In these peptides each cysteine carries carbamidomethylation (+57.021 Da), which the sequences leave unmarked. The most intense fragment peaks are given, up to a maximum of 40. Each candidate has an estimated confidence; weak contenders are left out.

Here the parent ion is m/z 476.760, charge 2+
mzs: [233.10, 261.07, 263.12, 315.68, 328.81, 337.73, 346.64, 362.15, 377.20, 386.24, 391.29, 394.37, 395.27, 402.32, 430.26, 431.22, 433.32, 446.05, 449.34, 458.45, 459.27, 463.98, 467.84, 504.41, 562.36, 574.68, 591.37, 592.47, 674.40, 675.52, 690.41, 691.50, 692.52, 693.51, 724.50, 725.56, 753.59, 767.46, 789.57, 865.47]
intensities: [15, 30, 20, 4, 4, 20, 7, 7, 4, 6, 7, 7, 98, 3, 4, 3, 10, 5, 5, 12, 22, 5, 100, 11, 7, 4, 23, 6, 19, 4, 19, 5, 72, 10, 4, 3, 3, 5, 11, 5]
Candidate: YPTSLKPF 99%
Mods: none
Theoretical neutral mass: 951.5066 Da
Matched intensity: 77%
Cleavages seen: 6 of 7
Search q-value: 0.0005
Neutral mass: 951.505 Da
Peptide ends: one end was not made by the enzyme
Peaks accounted for: y2 = 263.12; y3 = 391.29; y4 = 504.41; y5 = 591.37; y6 = 692.52; y7 = 789.57; y7++ = 395.27; b2 = 261.07; b3 = 362.15; b4 = 449.34; b5 = 562.36; b6 = 690.41; y6-H2O = 674.40; a2 = 233.10; p-H2O++ = 467.84; y5 isotope = 592.47; b6 isotope = 691.50; y6 isotope = 693.51

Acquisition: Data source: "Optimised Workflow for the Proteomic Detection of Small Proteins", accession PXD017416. The sample is from Bacillus subtilis subsp. subtilis str. 168. The sample: strain: 168 trp+; material: cells; extract: trypsin digest; method: LTQ Orbitrap Elite, CID. Digested with trypsin. Ions fragmented via CID. Expect fragment mass errors of up to 0.5 m/z.